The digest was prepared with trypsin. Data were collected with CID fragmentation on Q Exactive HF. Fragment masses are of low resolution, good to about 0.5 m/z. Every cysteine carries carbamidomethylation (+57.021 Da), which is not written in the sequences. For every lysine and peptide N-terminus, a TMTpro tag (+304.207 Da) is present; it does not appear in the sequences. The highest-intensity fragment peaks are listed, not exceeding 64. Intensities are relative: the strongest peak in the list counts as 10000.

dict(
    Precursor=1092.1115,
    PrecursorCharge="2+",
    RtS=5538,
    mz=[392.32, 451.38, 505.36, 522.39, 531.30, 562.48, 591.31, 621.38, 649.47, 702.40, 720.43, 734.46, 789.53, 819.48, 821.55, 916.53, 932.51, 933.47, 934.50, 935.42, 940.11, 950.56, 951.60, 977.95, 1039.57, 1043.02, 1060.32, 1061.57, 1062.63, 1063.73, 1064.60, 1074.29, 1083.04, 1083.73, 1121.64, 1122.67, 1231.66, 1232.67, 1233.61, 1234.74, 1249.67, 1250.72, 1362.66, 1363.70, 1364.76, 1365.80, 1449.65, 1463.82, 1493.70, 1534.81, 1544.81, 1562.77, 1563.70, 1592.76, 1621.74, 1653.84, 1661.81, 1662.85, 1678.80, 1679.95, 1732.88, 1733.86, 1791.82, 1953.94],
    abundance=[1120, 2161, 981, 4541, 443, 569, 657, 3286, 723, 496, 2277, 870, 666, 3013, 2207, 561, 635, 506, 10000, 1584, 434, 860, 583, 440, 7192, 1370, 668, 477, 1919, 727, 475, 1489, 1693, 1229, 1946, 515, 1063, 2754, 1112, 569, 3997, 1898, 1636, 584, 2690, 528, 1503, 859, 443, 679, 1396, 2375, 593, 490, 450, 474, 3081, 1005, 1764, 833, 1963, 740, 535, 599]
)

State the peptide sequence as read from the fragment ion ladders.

Neutral mass 2182.208 Da (precursor m/z 1092.1115, 2+).

y ladder as read from the C-terminus, with water plus a proton (19.018) as the base:
y1 451.38: +432.36 = K(+304.21)
y2 522.39: +71.01 = A
y3 621.38: +98.99 = V
y4 734.46: +113.08 = L/I
y5 821.55: +87.09 = S
y6 950.56: +129.01 = E
y7 1064.60: +114.04 = N
y8 1121.64: +57.04 = G
y9 1249.67: +128.03 = Q
y10 1364.76: +115.09 = D
y11 1463.82: +99.06 = V
y13 1621.74: +157.92 = possibly A + S, or G + T
y14 1678.80: +57.06 = G
y15 1791.82: +113.02 = L/I
Last y ion to MH+: 391.40 = S with the terminal +304.21

From the N-terminus, the b series, with one proton (1.007) as its origin:
b1 392.32: +391.31 = S with the terminal +304.21
b2 505.36: +113.04 = L/I
b3 562.48: +57.12 = G
b4 649.47: +86.99 = S
b5 720.43: +70.96 = A
b6 819.48: +99.05 = V
b7 934.50: +115.02 = D
b8 1062.63: +128.13 = Q
b? 1362.66: +300.03 = possibly H + Y, or N + W
b? 1449.65: +86.99 = S
b? 1562.77: +113.12 = L/I
b? 1661.81: +99.04 = V
b? 1732.88: +71.07 = A
Subtract the last b ion from the whole peptide (MH+, less water): 432.33 = K(+304.21)

The peptide assignment is SIGSAVDQGNESIVAK, for which the calculated mass is 2182.209 Da. Caveat: nothing in these steps tells L from I.

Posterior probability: 0.99
Labelled peaks:
ion	m/z
b7	934.50
y2	522.39
y9	1249.67
y3	621.38
b14	1661.81
b6	819.48
y9-NH3	1232.67
y10	1364.76
b13	1562.77
b5	720.43
y5	821.55
y1	451.38
b15	1732.88
y8	1121.64
b8	1062.63
y9 isotope	1250.72
y14	1678.80
prec-H2O++	1083.04
b11	1362.66
b7 isotope	935.42
b12	1449.65
b13-H2O	1544.81
b1	392.32
y9-H2O	1231.66
b14 isotope	1662.85
b2	505.36
y4	734.46
y6	950.56
y11	1463.82
y14 isotope	1679.95
b15 isotope	1733.86
b8 isotope	1063.73
b4	649.47
y6-H2O	932.51
b13 isotope	1563.70
b11 isotope	1363.70
y6 isotope	951.60
b3	562.48
b7-H2O	916.53
y15	1791.82
y10 isotope	1365.80
y8 isotope	1122.67
b5-H2O	702.40
y7	1064.60
y13	1621.74